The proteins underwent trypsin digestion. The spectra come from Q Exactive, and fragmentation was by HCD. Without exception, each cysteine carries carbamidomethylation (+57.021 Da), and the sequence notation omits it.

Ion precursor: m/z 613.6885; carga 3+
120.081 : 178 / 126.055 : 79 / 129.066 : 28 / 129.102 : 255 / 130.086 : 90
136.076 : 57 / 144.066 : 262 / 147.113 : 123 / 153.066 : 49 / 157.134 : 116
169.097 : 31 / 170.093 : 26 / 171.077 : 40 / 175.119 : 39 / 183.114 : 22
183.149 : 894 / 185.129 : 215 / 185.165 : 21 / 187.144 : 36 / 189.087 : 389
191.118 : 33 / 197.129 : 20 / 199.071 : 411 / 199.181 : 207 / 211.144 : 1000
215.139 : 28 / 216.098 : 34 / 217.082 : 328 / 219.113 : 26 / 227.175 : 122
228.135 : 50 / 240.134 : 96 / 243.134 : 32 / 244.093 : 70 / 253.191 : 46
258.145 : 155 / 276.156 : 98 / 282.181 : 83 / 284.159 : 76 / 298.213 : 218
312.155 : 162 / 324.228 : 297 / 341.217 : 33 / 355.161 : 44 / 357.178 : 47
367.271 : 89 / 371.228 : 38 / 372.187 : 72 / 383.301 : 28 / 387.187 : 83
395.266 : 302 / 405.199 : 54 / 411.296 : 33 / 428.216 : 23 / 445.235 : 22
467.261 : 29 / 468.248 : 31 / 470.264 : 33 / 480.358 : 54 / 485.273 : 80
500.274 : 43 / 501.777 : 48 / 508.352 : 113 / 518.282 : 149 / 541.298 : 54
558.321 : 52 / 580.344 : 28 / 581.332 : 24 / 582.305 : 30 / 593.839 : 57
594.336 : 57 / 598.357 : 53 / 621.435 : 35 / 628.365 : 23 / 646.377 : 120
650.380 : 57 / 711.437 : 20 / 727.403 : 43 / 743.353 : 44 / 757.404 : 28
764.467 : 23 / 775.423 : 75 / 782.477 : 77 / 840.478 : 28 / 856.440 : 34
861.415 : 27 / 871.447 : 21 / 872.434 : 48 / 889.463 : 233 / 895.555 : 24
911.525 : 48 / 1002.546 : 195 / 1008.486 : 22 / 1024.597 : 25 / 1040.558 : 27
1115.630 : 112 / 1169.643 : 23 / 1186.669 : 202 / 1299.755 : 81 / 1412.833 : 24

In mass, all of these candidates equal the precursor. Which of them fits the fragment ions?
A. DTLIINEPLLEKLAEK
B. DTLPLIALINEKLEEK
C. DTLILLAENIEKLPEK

It is B, DTLPLIALINEKLEEK. How many b and y ions does each candidate match? 3 for A, 18 for B and 3 for C.

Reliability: near certain, 99%
Ion assignments:
147.11  y1
276.16  y2
405.20  y3
518.28  y4
646.38  y5
775.42  y6
889.46  y7
445.24  y7^2+
1002.55  y8
501.78  y8^2+
1115.63  y9
558.32  y9^2+
1186.67  y10
593.84  y10^2+
1299.76  y11
650.38  y11^2+
1412.83  y12
217.08  b2
129.10  y1-H2O
130.09  y1-NH3
258.15  y2-H2O
387.19  y3-H2O
500.27  y4-H2O
628.37  y5-H2O
757.40  y6-H2O
871.45  y7-H2O
872.43  y7-NH3
1169.64  y10-NH3
199.07  b2-H2O
312.16  b3-H2O
189.09  a2
298.21  int. LIA
324.23  int. LPL
341.22  int. LIN
357.18  int. INE
371.23  int. EKL
372.19  int. NEK
395.27  int. PLIA
411.30  int. LIAL
470.26  int. LINE
485.27  int. INEK
508.35  int. PLIAL
621.44  int. PLIALI
594.34  y10^2+ 13C